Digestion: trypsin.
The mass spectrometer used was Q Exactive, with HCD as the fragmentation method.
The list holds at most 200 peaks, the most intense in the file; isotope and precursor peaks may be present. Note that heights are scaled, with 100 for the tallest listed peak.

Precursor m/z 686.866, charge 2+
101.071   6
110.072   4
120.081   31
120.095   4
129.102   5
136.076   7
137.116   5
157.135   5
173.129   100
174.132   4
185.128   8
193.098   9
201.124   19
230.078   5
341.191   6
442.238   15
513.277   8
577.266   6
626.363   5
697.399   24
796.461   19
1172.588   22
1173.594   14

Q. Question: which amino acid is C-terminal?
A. Residue: lysine (K).

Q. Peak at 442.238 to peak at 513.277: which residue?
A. Gap: 71.039 | Match: alanine (A) | Residue mass: 71.037

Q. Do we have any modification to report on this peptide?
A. Yes, a heavy SILAC label on K13.

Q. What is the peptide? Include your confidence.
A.
#1 TVDNFVALATGEK[+8.0142] (confident, 99%)

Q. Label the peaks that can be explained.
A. 120.081 -> imm(F), 137.116 -> y1-H2O, 157.135 -> int. AL-CO, 173.129 -> a2, 174.132 -> a2 isotope, 185.128 -> int. AL, 201.124 -> b2, 230.078 -> int. DN, 341.191 -> y3, 442.238 -> y4, 513.277 -> y5, 577.266 -> b5, 626.363 -> y6, 697.399 -> y7, 796.461 -> y8

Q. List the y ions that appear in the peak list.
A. y3, y4, y5, y6, y7 and y8.

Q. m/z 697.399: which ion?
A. m/z 697.399 represents y7, namely the last 7 residues (ALATGEK), charge 1+.

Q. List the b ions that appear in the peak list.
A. b2 and b5.

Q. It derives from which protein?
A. Peptidyl-prolyl cis-trans isomerase B (PPIB, P23284, Homo sapiens), residues 72 to 84.